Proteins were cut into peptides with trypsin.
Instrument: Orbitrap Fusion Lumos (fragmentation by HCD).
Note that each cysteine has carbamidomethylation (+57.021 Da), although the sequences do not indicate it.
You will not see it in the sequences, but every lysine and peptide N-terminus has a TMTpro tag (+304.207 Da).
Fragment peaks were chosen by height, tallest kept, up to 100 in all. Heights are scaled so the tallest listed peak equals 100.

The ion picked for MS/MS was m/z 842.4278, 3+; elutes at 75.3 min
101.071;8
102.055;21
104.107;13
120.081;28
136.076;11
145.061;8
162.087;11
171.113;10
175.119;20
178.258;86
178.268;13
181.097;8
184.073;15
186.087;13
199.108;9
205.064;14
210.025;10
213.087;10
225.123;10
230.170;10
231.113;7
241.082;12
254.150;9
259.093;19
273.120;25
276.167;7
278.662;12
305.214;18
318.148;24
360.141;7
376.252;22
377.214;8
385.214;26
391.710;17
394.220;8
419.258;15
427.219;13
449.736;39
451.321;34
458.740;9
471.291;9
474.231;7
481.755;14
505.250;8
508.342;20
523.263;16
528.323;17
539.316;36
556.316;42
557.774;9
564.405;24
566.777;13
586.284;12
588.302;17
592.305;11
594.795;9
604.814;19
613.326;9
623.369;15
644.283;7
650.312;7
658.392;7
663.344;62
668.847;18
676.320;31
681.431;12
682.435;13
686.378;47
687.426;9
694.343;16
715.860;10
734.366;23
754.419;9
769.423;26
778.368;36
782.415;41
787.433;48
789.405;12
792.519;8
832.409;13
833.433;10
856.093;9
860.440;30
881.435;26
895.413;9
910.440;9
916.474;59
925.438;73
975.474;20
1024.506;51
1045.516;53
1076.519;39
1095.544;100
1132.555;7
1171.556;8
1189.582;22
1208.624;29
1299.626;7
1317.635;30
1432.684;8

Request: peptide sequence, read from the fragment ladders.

The precursor at m/z 842.4278, charge 3+, has a neutral mass of 2524.262 Da.

y fragments, read from the C-terminus, starting with one water and one proton (19.018):
y1 175.119: +156.101 = R
y2 276.167: +101.048 = T
y3 377.214: +101.047 = T
y5 592.305: +215.091 = perhaps N + T, or Q + S (order unknown)
y6 663.344: +71.039 = A
y7 778.368: +115.024 = D
y8 925.438: +147.070 = F
y9 1024.506: +99.068 = V
y10 1095.544: +71.038 = A
y11 1208.624: +113.080 = L/I
Taking the last y ion from MH+ leaves 1316.64 = a gap, not read here

b series, N-terminal end first, starting from the mass of a proton (1.007):
b1 376.252: +375.245 = A with the terminal +304.21
b2 539.316: +163.064 = Y
b3 686.378: +147.062 = F
b4 787.433: +101.055 = T
b5 916.474: +129.041 = E
b6 1045.516: +129.042 = E
b7 1132.555: +87.039 = S
b9 1317.635: +185.080 = perhaps A + N, or G + Q (order unknown)

Sequence with mass gaps: AYFTEES<gap 185.080>LAVFDA<gap 215.091>TTR. L = Leu or Ile.

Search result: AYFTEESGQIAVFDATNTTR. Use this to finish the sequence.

GQ accounts for the 185.080 gap (calc. 185.080).
TN accounts for the 215.091 gap (calc. 215.091).
Total: 2524.241 Da calculated, 2524.262 Da from the precursor.

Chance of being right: 90%
Peak identities: 101.07 (Q immonium), 102.06 (E immonium), 120.08 (F immonium), 136.08 (Y immonium), 145.06 (internal SG), 171.11 (internal AV), 175.12 (y1), 186.09 (internal GQ), 241.08 (internal EE-H2O), 259.09 (internal EE), 273.12 (internal SGQ), 276.17 (y2), 305.21 (cleaved tag), 360.14 (internal TEE), 376.25 (b1), 377.21 (y3), 474.23 (y4-NH3), 539.32 (b2), 592.31 (y5), 604.81 (y11^2+), 658.39 (a3), 663.34 (y6), 668.85 (y12^2+), 686.38 (b3), 769.42 (b4-H2O), 778.37 (y7), 787.43 (b4), 916.47 (b5), 925.44 (y8), 1024.51 (y9), 1045.52 (b6), 1095.54 (y10), 1132.56 (b7), 1171.56 (b8-H2O), 1208.62 (y11), 1299.63 (b9-H2O), 1317.64 (b9)